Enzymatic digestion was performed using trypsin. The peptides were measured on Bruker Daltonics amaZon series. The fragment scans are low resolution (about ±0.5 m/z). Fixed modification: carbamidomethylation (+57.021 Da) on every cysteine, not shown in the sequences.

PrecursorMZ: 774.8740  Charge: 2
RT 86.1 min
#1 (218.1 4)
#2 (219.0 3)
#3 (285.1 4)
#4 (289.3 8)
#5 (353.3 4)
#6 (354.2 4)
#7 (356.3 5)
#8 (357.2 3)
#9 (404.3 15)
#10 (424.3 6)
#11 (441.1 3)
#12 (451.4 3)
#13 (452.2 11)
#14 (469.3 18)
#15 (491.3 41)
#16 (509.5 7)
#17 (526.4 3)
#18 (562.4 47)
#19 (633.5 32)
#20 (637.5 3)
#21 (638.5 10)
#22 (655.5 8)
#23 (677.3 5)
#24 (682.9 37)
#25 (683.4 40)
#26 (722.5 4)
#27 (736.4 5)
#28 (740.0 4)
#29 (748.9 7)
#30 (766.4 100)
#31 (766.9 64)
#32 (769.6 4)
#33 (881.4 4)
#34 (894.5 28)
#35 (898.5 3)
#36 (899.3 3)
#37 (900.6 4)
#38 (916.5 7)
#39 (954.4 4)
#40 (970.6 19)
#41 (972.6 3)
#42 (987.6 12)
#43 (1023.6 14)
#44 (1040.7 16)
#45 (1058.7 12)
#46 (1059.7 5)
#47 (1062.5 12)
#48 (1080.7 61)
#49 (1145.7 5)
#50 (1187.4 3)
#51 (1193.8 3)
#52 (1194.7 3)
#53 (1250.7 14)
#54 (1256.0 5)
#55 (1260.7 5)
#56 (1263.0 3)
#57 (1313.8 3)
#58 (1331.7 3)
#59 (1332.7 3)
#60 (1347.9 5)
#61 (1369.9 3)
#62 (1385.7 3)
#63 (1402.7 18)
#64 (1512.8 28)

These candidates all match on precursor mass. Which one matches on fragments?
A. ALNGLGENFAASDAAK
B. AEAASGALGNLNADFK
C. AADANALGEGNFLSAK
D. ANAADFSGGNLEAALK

Answer: A
Tally of matched b and y ions: 24 for A, 3 for B, 4 for C and 2 for D.

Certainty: confident
Ions assigned:
mz,ion
289.3,y3
356.3,b4
404.3,y4
451.4,b5-18
452.2,b5-17
469.3,b5
491.3,y5
509.5,b6-17
526.4,b6
562.4,y6
633.5,y7
637.5,b7-18
638.5,b7-17
655.5,b7
682.9,y14^2+
769.6,b8
894.5,y9
898.5,b9-18
916.5,b9
970.6,b10-17
987.6,b10
1023.6,y10
1040.7,b11-18
1058.7,b11
1059.7,b11 iso1
1080.7,y11
1145.7,b12
1193.8,y12
1250.7,y13
1260.7,b13
1313.8,b14-18
1331.7,b14
1332.7,b14 iso1
1385.7,b15-17
1402.7,b15